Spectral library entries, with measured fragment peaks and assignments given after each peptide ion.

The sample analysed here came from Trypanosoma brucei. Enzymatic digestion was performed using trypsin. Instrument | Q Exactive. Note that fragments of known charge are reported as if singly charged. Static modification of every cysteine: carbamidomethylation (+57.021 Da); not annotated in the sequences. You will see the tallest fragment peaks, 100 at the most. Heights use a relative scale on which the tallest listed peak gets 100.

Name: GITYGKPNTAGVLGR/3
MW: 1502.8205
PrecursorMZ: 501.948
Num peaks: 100
101.072 1
102.055 7
110.072 2
119.050 3
120.081 6
127.087 5
129.103 43
130.050 2
130.087 5
133.043 4
136.076 83 imm. Y
142.086 4
143.118 59 a2
147.113 10
157.097 3
158.092 8 y1-17
169.097 5
171.113 17 b2
173.093 1
175.119 4 y1
181.098 2
185.092 2
186.088 6
186.124 27
187.108 100
187.142 3
197.128 1
201.124 1
212.103 3
213.124 3
215.103 19
215.139 2
216.135 2
232.142 3 y2
234.145 11
237.124 24
243.134 1
244.075 3
247.108 2
254.149 4 b3-18
257.124 6
260.198 3
265.119 5
272.161 6 b3
311.136 2
311.172 6
313.152 4 int. PNT
328.199 2 y3-17
329.146 12
329.182 4 int. TAGV
345.226 6 y3
347.230 6
356.194 4
361.245 8
373.209 2
389.221 2
400.183 4
414.276 4
425.149 2
432.282 13
433.747 2 y9-18^2
434.240 3 y9-17^2
440.215 3
442.267 7
444.294 2 y4
448.278 7
458.743 2
492.241 1
493.246 2
510.267 2
528.279 2
531.352 15
553.300 3
559.274 2
571.309 9 b12-18^2
572.357 7 y6
602.389 30
608.309 21
623.349 2
672.356 3
673.422 24
683.409 1
706.375 2
734.371 11
753.417 4
769.458 2
770.441 8
771.363 12
787.466 58
819.426 4
866.484 2 y9-18
867.472 3 y9-17
884.496 100 y9
896.518 2
897.493 3
934.436 4
1012.591 6 y10
1069.614 18 y11
1232.678 10 y12
1333.724 14 y13
Assignment confidence: 0.99